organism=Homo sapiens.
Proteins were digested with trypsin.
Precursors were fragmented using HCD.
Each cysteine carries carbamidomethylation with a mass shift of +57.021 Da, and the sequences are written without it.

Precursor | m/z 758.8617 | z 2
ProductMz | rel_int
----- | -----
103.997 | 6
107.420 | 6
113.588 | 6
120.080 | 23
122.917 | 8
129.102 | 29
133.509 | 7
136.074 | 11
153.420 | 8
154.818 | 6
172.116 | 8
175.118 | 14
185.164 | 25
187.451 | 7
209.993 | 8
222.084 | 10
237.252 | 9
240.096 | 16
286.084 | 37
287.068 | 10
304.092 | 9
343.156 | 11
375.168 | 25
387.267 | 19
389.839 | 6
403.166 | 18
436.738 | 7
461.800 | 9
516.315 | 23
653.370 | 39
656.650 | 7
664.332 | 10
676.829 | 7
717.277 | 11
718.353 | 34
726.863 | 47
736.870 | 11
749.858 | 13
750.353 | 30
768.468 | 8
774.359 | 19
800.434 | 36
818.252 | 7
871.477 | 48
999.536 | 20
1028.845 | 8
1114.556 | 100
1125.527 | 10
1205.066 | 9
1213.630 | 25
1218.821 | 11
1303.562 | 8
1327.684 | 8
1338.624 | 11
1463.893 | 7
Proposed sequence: (ac)-M(ox)NVDQAFHELVR, 0.99
Elemental formula: C65H101N19O21S | Backbone bonds with an ion: 10 of 11 | Protein's organism: Homo sapiens
Fragment assignments: 175.118 is y1, 387.267 is y3, 516.315 is y4, 653.370 is y5, 800.434 is y6, 871.477 is y7, 999.536 is y8, 1114.556 is y9, 1213.630 is y10, 1327.684 is y11, 664.332 is y11²⁺, 304.092 is b2, 403.166 is b3, 717.277 is b6, 240.096 is b2-CH4SO, 286.084 is b2-H2O, 287.068 is b2-NH3, 375.168 is a3, 726.863 is precursor-CH4SO²⁺, 749.858 is precursor-H2O²⁺, 750.353 is precursor-NH3²⁺, 343.156 is internal VDQ, 120.080 is imm. F